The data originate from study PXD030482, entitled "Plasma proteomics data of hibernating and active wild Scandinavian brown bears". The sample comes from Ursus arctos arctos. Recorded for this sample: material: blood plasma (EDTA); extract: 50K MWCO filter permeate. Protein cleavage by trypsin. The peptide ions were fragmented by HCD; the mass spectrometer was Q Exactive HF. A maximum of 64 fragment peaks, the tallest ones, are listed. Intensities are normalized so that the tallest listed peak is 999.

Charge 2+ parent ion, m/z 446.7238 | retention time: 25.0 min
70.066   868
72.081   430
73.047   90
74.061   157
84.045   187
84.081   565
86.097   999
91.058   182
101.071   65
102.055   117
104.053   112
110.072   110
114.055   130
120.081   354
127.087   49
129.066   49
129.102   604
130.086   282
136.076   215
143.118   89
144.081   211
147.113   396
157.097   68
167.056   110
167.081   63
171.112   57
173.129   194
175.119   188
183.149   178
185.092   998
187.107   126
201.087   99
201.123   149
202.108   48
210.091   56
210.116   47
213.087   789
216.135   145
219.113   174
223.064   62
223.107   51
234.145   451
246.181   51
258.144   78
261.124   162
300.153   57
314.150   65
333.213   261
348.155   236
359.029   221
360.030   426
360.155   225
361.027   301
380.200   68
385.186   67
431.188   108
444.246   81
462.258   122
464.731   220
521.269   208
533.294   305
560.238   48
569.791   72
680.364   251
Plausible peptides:
#1 (+26.02)-ADFAEVSK, probability 90%
Monoisotopic mass: 891.4338 Da | Intensity explained: 60% | Order taken from the database: A1-D2
What each peak is:
| m/z | ion |
|---|---|
| 147.113 | y1 |
| 234.145 | y2 |
| 333.213 | y3 |
| 462.258 | y4 |
| 533.294 | y5 |
| 680.364 | y6 |
| 213.087 | b2 |
| 360.155 | b3 |
| 431.188 | b4 |
| 560.238 | b5 |
| 129.102 | y1-H2O |
| 130.086 | y1-NH3 |
| 216.135 | y2-H2O |
| 444.246 | y4-H2O |
| 258.144 | y5-H2O²⁺ |
| 70.066 | a1 |
| 185.092 | a2 |
| 187.107 | internal VS |
| 201.087 | internal AE |
| 219.113 | internal FA |
| 300.153 | internal AEV |
| 348.155 | internal FAE |
| 72.081 | immonium V |
| 84.045 | immonium E-H2O |
| 84.081 | immonium K-NH3 |
| 102.055 | immonium E |
| 120.081 | immonium F |